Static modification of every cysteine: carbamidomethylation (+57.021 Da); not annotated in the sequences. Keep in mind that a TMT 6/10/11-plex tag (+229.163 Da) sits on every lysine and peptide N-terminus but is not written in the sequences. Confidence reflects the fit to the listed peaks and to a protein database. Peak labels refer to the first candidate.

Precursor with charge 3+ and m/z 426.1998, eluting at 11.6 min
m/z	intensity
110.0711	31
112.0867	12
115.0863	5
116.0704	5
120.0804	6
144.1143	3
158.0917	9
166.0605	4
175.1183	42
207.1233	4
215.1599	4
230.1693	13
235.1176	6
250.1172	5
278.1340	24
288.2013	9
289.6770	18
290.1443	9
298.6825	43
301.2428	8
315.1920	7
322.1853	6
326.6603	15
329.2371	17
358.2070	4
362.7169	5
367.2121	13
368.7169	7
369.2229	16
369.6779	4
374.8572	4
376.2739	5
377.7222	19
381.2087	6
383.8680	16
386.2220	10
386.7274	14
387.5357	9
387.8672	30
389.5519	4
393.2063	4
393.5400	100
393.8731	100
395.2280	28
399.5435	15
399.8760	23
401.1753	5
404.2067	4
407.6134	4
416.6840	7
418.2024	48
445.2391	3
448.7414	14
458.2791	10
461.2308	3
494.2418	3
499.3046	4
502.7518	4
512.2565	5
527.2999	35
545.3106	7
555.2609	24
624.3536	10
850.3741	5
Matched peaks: 175.1183: y(1), 290.1443: y(2), 418.2024: y(3), 555.2609: y(4), 278.1340: y(4)++, 326.6603: y(5)++, 329.2371: b(1), 458.2791: b(2), 158.0917: y(1)-NH3, 401.1753: y(3)-NH3, 850.3741: y(7)-H3PO4, 527.2999: b(3)-H3PO4, 624.3536: b(4)-H3PO4, 381.2087: b(5)-H3PO4++, 445.2391: b(6)-H3PO4++, 502.7518: b(7)-H3PO4++, 301.2428: a(1), 393.5400: parent-H3PO4+++, 207.1233: PH-CO internal, 235.1176: PH internal, 110.0711: immonium H, 112.0867: immonium R-NH3, 230.1693: cleaved tag, 393.8731: parent-H3PO4+++ iso1
Leading candidate: VES(ph)PHQDR
ID confidence: very high, 99%
Modified residues: phosphorylation on S3
Elemental formula: C47[13C]4H83N15[15N]O20P
Calculated monoisotopic mass: 1275.5812 Da
Mass error: -2.8 ppm
Cleavages seen: 7 of 7
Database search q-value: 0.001
Protein's organism: Danio rerio
Measured neutral mass: 1275.578 Da
Order taken from the database: none

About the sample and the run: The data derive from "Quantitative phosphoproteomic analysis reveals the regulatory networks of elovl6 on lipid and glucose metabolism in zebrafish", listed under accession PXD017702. The sample is from Danio rerio. Sample details: material: liver; extract: IMAC phosphopeptide enrichment; tmt mix: wild type and elovl6 knockout livers. Enzyme used for proteolysis: trypsin. The peptide ions were fragmented by HCD; the mass spectrometer was Q Exactive Plus.